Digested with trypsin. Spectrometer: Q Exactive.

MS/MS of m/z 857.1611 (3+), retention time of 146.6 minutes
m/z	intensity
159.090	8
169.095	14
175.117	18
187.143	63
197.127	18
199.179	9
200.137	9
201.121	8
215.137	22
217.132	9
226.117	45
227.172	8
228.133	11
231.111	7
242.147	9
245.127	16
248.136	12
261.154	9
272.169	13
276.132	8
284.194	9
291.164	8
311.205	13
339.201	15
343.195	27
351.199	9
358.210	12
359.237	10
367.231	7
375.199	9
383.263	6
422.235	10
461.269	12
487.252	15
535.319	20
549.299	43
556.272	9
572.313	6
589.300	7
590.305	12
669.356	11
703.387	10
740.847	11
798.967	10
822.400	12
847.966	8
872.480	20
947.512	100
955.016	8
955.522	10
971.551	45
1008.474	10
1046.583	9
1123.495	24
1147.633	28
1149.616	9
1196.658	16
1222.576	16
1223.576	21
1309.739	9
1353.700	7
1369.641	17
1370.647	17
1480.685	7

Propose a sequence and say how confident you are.
1. LLGVLSM(ox)AAVPAGLITVPFIESINK (prob. 99%)

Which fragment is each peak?
y8 947.512, b10 971.551, internal PAG 226.117, y10 1147.633, y6-H2O^2 343.195, b9 872.480, b13 1196.658, internal PFIE 487.252, internal AAVP 339.201, y4 461.269, y5 590.305, internal PFI 358.210, y6 703.387, y9 1046.583, y2 261.154, b14 1309.739, b3 284.194, a2 199.179, internal AAV 242.147, b2 227.172, b4 383.263